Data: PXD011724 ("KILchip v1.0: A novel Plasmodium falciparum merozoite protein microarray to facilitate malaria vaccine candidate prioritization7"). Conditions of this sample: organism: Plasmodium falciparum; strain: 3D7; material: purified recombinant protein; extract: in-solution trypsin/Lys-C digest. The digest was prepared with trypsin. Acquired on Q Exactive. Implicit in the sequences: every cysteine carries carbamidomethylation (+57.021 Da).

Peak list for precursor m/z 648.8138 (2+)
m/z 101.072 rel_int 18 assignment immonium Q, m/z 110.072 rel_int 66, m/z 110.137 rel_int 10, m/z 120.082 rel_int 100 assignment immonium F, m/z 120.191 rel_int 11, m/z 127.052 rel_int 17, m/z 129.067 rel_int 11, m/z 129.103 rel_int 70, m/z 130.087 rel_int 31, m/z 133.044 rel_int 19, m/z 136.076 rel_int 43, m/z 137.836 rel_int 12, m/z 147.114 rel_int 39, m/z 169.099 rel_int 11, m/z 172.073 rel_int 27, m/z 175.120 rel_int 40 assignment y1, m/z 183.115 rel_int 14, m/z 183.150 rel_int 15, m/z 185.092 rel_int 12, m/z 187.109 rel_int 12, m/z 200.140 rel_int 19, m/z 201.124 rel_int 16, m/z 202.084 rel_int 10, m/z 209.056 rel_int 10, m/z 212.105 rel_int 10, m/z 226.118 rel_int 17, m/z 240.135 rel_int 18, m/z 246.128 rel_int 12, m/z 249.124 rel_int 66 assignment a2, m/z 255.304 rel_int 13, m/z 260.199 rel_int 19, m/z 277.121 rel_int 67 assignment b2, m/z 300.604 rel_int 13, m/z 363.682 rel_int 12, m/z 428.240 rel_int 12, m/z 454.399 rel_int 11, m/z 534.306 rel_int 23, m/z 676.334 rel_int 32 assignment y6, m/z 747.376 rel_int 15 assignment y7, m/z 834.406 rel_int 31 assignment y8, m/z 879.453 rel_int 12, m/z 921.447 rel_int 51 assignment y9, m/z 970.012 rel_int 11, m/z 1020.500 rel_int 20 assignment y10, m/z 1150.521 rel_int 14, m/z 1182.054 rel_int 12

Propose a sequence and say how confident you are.
FEVSSASNAQTR (very high, 99%)